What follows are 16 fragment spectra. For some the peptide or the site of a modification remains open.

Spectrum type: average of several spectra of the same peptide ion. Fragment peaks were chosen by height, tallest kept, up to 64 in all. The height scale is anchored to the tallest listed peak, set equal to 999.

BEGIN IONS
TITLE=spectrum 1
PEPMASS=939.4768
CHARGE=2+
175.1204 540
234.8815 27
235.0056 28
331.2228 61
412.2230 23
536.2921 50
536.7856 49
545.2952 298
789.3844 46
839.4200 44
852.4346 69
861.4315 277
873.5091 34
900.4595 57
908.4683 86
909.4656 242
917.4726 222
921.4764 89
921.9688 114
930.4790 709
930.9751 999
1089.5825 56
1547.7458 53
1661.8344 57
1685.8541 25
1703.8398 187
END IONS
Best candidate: GLASTPFDSEGVRTERR
Match confidence: 90%
Peak assignments:
mz,ion
175.1204,y1
331.2228,y2
412.2230,b5-H2O
536.2921,y9-H2O++
536.7856,y9-NH3++
545.2952,y9++
789.3844,b8
852.4346,b16++
873.5091,y7
930.4790,precursor-H2O++
930.9751,precursor-NH3++
1089.5825,y9
1547.7458,b15
1703.8398,b16

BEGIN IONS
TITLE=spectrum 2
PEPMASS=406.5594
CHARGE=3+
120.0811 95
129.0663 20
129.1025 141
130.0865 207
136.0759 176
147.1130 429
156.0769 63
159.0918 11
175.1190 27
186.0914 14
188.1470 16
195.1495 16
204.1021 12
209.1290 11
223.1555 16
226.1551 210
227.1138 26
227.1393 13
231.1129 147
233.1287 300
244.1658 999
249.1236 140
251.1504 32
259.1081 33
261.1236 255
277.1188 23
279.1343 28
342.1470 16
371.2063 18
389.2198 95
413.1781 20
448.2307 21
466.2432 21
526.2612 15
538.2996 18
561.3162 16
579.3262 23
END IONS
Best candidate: HLGGTIILADAH
Match confidence: 90%
Peak assignments:
mz,ion
156.0769,y1
223.1555,a2
227.1138,y2
251.1504,b2
413.1781,y4
448.2307,b5-H2O
466.2432,b5
526.2612,y5
561.3162,b6-H2O
579.3262,b6

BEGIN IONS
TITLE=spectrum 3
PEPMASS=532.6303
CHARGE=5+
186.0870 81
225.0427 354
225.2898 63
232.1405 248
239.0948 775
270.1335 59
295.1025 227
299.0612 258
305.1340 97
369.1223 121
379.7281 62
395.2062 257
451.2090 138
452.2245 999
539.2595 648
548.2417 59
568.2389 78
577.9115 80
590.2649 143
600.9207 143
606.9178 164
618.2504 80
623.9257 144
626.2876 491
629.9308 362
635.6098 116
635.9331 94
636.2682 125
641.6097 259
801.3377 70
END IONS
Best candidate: GQHGASSGQSSSHGQHGSGSSQSSGYGR
Match confidence: 90%
Peak assignments:
mz,ion
186.0870,b2
232.1405,y2
270.1335,y5++
305.1340,b3-H2O
395.2062,y3
451.2090,b5
452.2245,y4
539.2595,y5
577.9115,b19+++
606.9178,b20+++
626.2876,y6
635.9331,b21+++
636.2682,b21+++ 13C

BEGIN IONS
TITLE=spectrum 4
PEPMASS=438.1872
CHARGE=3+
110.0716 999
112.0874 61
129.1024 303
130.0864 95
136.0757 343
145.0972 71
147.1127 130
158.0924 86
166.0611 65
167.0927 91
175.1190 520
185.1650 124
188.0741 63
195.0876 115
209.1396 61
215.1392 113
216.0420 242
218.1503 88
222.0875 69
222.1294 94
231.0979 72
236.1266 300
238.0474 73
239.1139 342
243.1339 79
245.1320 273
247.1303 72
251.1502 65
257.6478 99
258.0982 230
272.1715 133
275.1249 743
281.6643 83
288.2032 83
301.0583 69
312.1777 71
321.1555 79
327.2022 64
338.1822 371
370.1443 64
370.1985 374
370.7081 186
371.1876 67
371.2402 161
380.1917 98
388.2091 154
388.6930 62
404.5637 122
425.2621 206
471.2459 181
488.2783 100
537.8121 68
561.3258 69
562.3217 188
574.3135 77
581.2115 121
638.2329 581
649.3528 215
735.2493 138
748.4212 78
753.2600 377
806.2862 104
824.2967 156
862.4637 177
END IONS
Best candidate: HHITADGY[Phospho]YR
Match confidence: 90%
Other contenders: HHITADGYY[Phospho]R, probability 5%
Peak assignments (best match):
mz,ion
110.0716,immonium H
112.0874,immonium R-NH3
136.0757,immonium Y
158.0924,y1-NH3
175.1190,y1
215.1392,internal IT
216.0420,immonium Y(ph)
236.1266,b4-H2O++
245.1320,b4++
247.1303,a2
251.1502,internal HI
275.1249,b2
301.0583,internal GY[Phospho]
321.1555,y2-NH3
338.1822,y2
370.1985,b3-H2O
388.2091,b3
471.2459,b4-H2O
581.2115,y3
638.2329,y4
735.2493,y5-H2O
753.2600,y5
806.2862,y6-H2O
824.2967,y6

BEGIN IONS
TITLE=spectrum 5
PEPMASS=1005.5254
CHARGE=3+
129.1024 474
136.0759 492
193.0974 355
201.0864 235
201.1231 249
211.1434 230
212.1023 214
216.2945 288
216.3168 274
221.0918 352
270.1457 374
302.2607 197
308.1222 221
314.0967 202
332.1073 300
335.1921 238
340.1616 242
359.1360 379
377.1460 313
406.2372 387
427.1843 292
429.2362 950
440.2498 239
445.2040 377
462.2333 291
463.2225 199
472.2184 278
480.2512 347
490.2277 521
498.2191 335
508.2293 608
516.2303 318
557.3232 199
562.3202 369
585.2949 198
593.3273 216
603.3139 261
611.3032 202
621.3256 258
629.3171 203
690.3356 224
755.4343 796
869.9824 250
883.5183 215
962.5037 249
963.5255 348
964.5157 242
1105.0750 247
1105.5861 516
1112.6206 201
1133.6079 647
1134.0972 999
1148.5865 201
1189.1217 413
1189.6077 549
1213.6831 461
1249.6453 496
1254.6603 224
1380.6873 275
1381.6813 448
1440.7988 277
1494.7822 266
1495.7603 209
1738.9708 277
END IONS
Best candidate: GYSSLLQGPNQMGGAINITTQKPTKPLEA
Match confidence: 99%
Peak assignments:
mz,ion
136.0759,immonium Y
193.0974,a2
201.0864,y2-H2O
221.0918,b2
308.1222,b3
340.1616,internal PNQ
377.1460,b4-H2O
429.2362,y4
490.2277,b5-H2O
508.2293,b5
557.3232,y5
593.3273,a6
603.3139,b6-H2O
621.3256,b6
755.4343,y7
869.9824,y17++
883.5183,y8
1105.0750,y21++
1105.5861,y21++ 13C
1112.6206,y10
1133.6079,y22++
1134.0972,y22++ 13C
1189.1217,y23-NH3++
1189.6077,y23-NH3++ 13C
1213.6831,y11
1440.7988,y13
1738.9708,y17

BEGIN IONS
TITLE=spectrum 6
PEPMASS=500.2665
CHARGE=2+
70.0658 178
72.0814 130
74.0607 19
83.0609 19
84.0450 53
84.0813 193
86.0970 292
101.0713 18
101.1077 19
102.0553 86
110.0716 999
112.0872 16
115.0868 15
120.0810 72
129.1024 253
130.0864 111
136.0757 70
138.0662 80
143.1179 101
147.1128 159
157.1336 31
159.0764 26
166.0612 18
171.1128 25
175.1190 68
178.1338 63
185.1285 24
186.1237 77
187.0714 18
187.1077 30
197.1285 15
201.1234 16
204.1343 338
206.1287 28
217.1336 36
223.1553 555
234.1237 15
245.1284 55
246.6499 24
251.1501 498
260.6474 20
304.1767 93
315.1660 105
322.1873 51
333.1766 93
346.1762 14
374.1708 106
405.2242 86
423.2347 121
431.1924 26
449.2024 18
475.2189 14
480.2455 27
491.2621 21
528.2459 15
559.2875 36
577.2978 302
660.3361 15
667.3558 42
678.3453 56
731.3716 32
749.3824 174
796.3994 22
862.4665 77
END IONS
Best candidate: HLATPFEGK
Match confidence: 99%
Peak assignments:
mz,ion
70.0658,immonium P
74.0607,immonium T
84.0450,immonium E-H2O
84.0813,immonium K-NH3
86.0970,immonium L/I
101.1077,immonium K
102.0553,immonium E
110.0716,immonium H
120.0810,immonium F
129.1024,y1-H2O
130.0864,y1-NH3
147.1128,y1
157.1336,internal LA-CO
159.0764,internal EG-CO
185.1285,internal LA
186.1237,y2-H2O
187.0714,internal EG
187.1077,y2-NH3
204.1343,y2
217.1336,internal PF-CO
223.1553,a2
245.1284,internal PF
251.1501,b2
260.6474,b5++
304.1767,b3-H2O
315.1660,y3-H2O
322.1873,b3
333.1766,y3
346.1762,internal TPF
374.1708,internal PFE
405.2242,b4-H2O
423.2347,b4
431.1924,internal PFEG
475.2189,internal TPFE
480.2455,y4
491.2621,precursor-H2O++
559.2875,y5-H2O
577.2978,y5
660.3361,y6-H2O
667.3558,b6
678.3453,y6
731.3716,y7-H2O
749.3824,y7
796.3994,b7
862.4665,y8

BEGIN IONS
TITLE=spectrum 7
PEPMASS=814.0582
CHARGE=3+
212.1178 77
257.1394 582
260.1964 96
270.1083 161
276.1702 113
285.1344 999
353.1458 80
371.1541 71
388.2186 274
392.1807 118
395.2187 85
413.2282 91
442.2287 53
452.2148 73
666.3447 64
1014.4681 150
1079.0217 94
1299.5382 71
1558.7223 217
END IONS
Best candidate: HFKPGDTVPEMYRTDEYNIK
Match confidence: 90%
Peak assignments:
mz,ion
257.1394,a2
260.1964,y2
270.1083,internal PGD
276.1702,internal FK
285.1344,b2
371.1541,internal PGDT
395.2187,b3-H2O
413.2282,b3
666.3447,y5
1014.4681,y17++

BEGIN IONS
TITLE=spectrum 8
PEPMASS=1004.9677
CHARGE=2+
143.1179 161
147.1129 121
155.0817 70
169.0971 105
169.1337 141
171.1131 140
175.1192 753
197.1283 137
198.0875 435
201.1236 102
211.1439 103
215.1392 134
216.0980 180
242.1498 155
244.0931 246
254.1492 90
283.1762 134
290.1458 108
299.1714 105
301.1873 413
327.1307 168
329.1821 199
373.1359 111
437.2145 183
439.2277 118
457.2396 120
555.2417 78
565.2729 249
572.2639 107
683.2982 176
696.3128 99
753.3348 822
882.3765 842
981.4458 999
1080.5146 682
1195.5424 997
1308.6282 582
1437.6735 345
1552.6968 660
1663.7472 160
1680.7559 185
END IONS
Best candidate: GTGLQDELDVVEGMQFDR
Match confidence: 99%
Peak assignments:
mz,ion
143.1179,internal GL-CO
171.1131,internal GL
175.1192,y1
198.0875,b3-H2O
216.0980,b3
242.1498,internal LQ
244.0931,internal QD
290.1458,y2
299.1714,internal GLQ
301.1873,a4
329.1821,b4
373.1359,internal QDE
437.2145,y3
439.2277,b5-H2O
457.2396,b5
555.2417,b6-NH3
565.2729,y4
572.2639,b6
683.2982,b7-H2O
696.3128,y5
753.3348,y6
882.3765,y7
981.4458,y8
1080.5146,y9
1195.5424,y10
1308.6282,y11
1437.6735,y12
1552.6968,y13
1680.7559,y14

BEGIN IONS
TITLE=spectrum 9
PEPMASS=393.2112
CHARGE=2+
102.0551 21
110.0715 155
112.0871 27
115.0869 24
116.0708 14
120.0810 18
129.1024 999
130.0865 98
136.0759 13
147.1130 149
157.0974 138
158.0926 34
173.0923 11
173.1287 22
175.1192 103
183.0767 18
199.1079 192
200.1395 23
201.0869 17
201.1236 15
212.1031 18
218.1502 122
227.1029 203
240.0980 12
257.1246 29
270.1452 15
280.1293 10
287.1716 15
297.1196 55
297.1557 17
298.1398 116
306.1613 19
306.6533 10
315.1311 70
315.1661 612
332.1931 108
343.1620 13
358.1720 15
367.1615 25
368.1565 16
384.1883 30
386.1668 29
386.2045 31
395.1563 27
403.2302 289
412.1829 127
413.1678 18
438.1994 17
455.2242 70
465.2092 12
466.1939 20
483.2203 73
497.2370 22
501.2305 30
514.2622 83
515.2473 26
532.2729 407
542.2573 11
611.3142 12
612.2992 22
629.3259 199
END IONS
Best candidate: GVPEANAK
Match confidence: 99%
Peak assignments:
mz,ion
102.0551,immonium E
129.1024,a2
130.0865,y1-NH3
147.1130,y1
157.0974,b2
173.0923,internal EA-CO
183.0767,internal EA-H2O
199.1079,internal PE-CO
200.1395,y2-H2O
201.0869,internal EA
201.1236,y2-NH3
218.1502,y2
227.1029,internal PE
257.1246,internal ANA
280.1293,internal PEA-H2O
297.1196,internal EAN-H2O
298.1398,internal PEA
306.1613,y6-H2O++
306.6533,y6-NH3++
315.1311,internal EAN
315.1661,y6++
332.1931,y3
386.1668,internal EANA
386.2045,y4-NH3
403.2302,y4
412.1829,internal PEAN
483.2203,internal PEANA
514.2622,y5-H2O
515.2473,y5-NH3
532.2729,y5
611.3142,y6-H2O
612.2992,y6-NH3
629.3259,y6

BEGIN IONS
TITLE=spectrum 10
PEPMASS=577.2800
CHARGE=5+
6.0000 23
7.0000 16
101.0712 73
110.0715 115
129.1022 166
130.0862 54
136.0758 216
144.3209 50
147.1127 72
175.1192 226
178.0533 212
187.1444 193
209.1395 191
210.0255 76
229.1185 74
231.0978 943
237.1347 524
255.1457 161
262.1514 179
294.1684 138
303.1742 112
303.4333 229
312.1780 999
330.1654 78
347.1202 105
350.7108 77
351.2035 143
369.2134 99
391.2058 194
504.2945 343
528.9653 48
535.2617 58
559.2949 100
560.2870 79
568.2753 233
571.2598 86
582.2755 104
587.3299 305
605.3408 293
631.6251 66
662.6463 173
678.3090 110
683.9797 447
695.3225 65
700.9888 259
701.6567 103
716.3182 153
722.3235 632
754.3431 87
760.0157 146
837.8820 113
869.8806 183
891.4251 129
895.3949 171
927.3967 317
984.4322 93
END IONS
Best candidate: HVPGITLDGTGRTNGQDVNM[Oxidation]RGYDHR
Match confidence: 90%
Peak assignments:
mz,ion
101.0712,immonium Q
110.0715,immonium H
136.0758,immonium Y
175.1192,y1
209.1395,a2
229.1185,internal LD
237.1347,b2
294.1684,b6-H2O++
303.1742,b6++
312.1780,y2
330.1654,internal TLD
350.7108,b7-H2O++
369.2134,internal PGIT
391.2058,b4
504.2945,b5
582.2755,y9++
587.3299,b6-H2O
605.3408,b6
683.9797,y18+++
722.3235,y19+++
760.0157,y20+++

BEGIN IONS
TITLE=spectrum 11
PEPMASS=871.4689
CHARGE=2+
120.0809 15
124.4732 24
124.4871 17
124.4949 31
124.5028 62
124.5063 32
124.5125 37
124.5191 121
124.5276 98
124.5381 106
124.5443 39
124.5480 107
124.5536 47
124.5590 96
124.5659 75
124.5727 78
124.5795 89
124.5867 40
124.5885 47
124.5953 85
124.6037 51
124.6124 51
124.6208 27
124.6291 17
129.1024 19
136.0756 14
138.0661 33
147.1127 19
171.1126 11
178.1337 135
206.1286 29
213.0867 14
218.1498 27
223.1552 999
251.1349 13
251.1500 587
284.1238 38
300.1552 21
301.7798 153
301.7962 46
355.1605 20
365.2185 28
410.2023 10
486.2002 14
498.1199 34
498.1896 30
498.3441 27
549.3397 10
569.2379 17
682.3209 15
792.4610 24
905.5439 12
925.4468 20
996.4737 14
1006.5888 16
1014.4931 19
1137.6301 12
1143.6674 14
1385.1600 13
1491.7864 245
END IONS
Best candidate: HIPDAAMTIATAALFAK
Match confidence: 99%
Peak assignments:
mz,ion
120.0809,immonium F
129.1024,y1-H2O
147.1127,y1
213.0867,internal PD
218.1498,y2
223.1552,a2
251.1500,b2
284.1238,internal PDA
355.1605,internal PDAA
365.2185,y3
486.2002,internal PDAAM
549.3397,y5
792.4610,y8
905.5439,y9
1006.5888,y10
1137.6301,y11
1491.7864,y15

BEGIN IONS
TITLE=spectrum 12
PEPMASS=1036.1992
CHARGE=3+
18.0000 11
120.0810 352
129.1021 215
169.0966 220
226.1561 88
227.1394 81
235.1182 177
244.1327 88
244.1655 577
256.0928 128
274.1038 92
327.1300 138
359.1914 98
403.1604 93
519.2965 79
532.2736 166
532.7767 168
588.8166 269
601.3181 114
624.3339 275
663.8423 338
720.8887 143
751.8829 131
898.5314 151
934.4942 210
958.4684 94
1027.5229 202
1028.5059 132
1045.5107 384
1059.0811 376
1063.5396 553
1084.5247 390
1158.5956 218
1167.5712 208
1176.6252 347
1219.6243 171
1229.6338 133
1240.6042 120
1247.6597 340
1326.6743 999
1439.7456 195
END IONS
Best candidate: HPLAVSSLEELAN[Deamidated]GTFLPAISEIDELDPK
Match confidence: 99%
Peak assignments:
mz,ion
120.0810,immonium F
129.1021,y1-H2O
169.0966,internal PA
226.1561,y2-H2O
227.1394,y2-NH3
235.1182,b2
244.1655,y2
256.0928,internal N[Deamidated]GT-H2O
274.1038,internal N[Deamidated]GT
359.1914,y3
532.2736,b10++
532.7767,b10++ 13C
588.8166,b11++
601.3181,y5
624.3339,b12++
663.8423,y12++
751.8829,b15-H2O++
934.4942,b9
958.4684,y8
1045.5107,y9
1063.5396,b10
1158.5956,y10
1176.6252,b11
1229.6338,y11
1247.6597,b12
1326.6743,y12

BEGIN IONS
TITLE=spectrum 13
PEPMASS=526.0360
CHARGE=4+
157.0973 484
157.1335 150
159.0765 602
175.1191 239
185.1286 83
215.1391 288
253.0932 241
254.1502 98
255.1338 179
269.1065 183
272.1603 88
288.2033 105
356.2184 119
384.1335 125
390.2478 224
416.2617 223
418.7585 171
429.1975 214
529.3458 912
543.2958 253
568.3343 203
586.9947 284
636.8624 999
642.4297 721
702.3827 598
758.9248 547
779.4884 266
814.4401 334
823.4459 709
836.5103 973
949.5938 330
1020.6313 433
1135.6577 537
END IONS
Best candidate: GVN[Deamidated]AIELMHDAIGHILQLR
Match confidence: 99%
Peak assignments:
mz,ion
157.0973,b2
157.1335,internal AI-CO
175.1191,y1
185.1286,internal AI
253.0932,internal HD
269.1065,internal MH
288.2033,y2
356.2184,internal IEL
384.1335,internal MHD
390.2478,y6++
416.2617,y3
418.7585,y7++
429.1975,internal N[Deamidated]AIE
529.3458,y4
568.3343,y10++
586.9947,y15+++
636.8624,y11++
642.4297,y5
702.3827,y12++
758.9248,y13++
779.4884,y6
814.4401,y14-H2O++
823.4459,y14++
836.5103,y7
949.5938,y8
1020.6313,y9
1135.6577,y10

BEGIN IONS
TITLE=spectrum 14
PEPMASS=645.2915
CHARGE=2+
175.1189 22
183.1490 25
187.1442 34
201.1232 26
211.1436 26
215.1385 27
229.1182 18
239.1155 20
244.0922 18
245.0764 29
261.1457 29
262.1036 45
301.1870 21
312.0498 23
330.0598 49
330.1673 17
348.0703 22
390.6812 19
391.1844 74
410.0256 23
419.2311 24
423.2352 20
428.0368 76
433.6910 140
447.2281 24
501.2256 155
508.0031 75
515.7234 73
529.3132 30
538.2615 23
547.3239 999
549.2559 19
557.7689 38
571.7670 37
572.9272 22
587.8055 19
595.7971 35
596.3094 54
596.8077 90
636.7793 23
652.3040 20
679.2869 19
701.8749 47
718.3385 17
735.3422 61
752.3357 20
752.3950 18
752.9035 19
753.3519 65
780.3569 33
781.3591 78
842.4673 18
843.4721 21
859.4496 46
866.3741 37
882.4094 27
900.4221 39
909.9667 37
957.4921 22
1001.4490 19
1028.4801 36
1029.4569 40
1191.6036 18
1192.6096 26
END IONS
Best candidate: HTAIDGGTFQNE
Match confidence: 90%
Peak assignments:
mz,ion
239.1155,b2
244.0922,y2-H2O
245.0764,y2-NH3
262.1036,y2
423.2352,b4
538.2615,b5
571.7670,b11++
636.7793,precursor-NH3++
652.3040,b7
735.3422,b8-H2O
753.3519,b8
882.4094,b9-H2O
900.4221,b9
1028.4801,b10

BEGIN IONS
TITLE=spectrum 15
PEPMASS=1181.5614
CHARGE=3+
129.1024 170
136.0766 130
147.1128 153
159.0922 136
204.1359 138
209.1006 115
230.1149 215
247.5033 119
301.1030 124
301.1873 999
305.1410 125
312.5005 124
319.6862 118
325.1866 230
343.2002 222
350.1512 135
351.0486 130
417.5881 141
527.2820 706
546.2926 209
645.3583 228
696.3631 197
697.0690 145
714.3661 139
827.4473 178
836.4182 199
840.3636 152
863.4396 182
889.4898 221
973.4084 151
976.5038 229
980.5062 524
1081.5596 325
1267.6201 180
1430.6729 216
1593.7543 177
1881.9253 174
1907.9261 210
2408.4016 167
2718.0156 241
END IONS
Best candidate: GSVELVEIPTN[Deamidated]DETNDN[Deamidated]IVAYWTPDQLPEPGK
Match confidence: 30%
Other contenders: GSVELVEIPTNDETN[Deamidated]DN[Deamidated]IVAYWTPDQLPEPGK, probability 30%; GSVELVEIPTN[Deamidated]DETN[Deamidated]DNIVAYWTPDQLPEPGK, probability 25%
Peak assignments (best match):
mz,ion
129.1024,y1-H2O
136.0766,immonium Y
147.1128,y1
159.0922,immonium W
204.1359,y2
301.1873,y3
350.1512,internal YW
527.2820,y5
696.3631,b7-H2O
714.3661,b7
827.4473,b8
980.5062,y9
1081.5596,y10
1267.6201,y11
1430.6729,y12

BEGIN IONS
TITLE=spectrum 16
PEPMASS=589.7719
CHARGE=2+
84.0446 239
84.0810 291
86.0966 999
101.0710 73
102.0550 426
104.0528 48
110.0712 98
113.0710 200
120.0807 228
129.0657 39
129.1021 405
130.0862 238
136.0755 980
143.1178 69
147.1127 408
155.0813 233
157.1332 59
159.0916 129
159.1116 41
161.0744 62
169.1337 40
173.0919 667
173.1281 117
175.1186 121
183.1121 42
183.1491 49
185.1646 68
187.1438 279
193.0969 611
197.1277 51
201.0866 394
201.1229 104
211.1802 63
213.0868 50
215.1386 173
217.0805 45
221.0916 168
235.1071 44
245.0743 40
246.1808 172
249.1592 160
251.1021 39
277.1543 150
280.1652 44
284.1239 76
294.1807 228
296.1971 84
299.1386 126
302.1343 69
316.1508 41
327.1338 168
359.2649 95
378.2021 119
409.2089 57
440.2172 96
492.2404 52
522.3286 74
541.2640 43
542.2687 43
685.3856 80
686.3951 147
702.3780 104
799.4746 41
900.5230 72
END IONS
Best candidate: GYASLDYN[Deamidated]FK
Match confidence: 99%
Peak assignments:
mz,ion
84.0810,immonium K-NH3
86.0966,immonium L/I
120.0807,immonium F
129.1021,y1-H2O
130.0862,y1-NH3
136.0755,immonium Y
147.1127,y1
193.0969,a2
221.0916,b2
277.1543,y2-NH3
294.1807,y2
316.1508,internal SLD
409.2089,y3
492.2404,b5

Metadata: Sample organism: Escherichia coli. Acquired with HCD fragmentation.